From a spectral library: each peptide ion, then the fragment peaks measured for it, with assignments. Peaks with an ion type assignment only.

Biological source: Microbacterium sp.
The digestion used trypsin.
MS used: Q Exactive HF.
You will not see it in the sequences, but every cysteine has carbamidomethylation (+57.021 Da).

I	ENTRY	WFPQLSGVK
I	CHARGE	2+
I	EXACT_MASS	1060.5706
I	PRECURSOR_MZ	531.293
# mass,norm. int.,label
84.045,18,imm(Q-NH3)
84.081,52,imm(K-NH3)
86.097,129,imm(L/I)
101.071,37,imm(Q)
120.081,79,imm(F)
129.102,109,y1-H2O
130.086,76,y1-NH3
147.113,126,y1
159.092,282,imm(W)
183.113,11,internal LS-H2O
198.124,47,internal PQ-CO
201.123,10,internal LS
226.119,254,internal PQ
258.145,17,internal LSG
303.204,36,y3
306.160,627,a2
334.155,74,b2
339.204,87,internal PQL
364.720,32,y7 2+
390.235,136,y4
426.235,42,internal PQLS
483.257,65,internal PQLSG
503.320,171,y5
582.324,93,internal PQLSGV
614.352,50,y6-NH3
631.377,91,y6
710.425,32,y7-H2O
728.430,999,y7
875.495,90,y8
Match confidence: 0.99

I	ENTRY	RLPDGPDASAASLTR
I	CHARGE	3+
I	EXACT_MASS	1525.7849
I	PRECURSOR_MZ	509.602
# mass,norm. int.,label
112.088,44,imm(R-NH3)
115.087,145,internal AA-CO
129.112,36,a1
131.081,212,internal AS-CO
141.066,110,internal AS-H2O
143.082,40,internal AA
155.081,46,internal GP
157.109,54,y1-H2O
158.093,96,y1-NH3
159.077,183,internal AS
173.129,39,internal SL-CO
175.119,583,y1
183.112,27,internal SL-H2O
183.149,100,internal LP-CO
185.092,41,internal PD-CO
201.123,102,internal SL
211.144,31,internal LP
213.086,251,internal PD
215.139,40,internal LT
230.115,29,internal ASA
242.198,55,a2
259.140,168,y2-NH3
270.108,104,internal PDG
270.192,398,b2
276.167,123,y2
284.125,44,internal PDA
372.228,31,y3-NH3
389.252,178,y3
476.282,715,y4
482.271,418,b4
521.283,45,b5-H2O
529.308,47,y5-H2O
539.293,527,b5
547.321,999,y5
618.357,572,y6
705.391,443,y7
751.372,656,b7
776.427,55,y8
822.420,166,b8
873.437,45,y9-H2O
891.435,318,b9-H2O
909.438,134,b9
Match confidence: 0.99